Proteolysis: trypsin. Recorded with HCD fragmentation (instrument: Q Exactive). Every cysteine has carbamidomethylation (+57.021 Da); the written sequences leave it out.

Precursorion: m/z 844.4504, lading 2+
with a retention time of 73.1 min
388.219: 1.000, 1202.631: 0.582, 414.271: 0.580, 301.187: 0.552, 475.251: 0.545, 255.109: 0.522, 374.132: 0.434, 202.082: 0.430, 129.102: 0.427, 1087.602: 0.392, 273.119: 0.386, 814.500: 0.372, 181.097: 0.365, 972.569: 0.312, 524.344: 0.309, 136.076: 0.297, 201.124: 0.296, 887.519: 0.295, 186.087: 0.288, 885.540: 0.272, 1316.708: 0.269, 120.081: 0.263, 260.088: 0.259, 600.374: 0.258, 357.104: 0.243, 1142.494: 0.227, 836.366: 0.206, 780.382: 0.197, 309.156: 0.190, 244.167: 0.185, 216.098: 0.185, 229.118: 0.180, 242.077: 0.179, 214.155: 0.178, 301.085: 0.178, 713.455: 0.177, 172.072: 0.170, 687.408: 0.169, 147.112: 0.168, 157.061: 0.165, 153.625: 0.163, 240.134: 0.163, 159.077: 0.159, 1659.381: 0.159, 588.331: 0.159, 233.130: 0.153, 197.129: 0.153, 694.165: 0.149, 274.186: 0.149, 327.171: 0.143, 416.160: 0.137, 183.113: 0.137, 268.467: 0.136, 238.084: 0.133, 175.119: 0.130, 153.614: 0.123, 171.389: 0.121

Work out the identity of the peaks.
y1	147.112
y4	388.219
y5	475.251
y6	588.331
y7	687.408
y9	887.519
y13	1316.708
b2	172.072
b3	273.119
y1-H2O	129.102
b3-H2O	255.109

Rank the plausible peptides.
GNTVSENVSLVISPGSK (99%)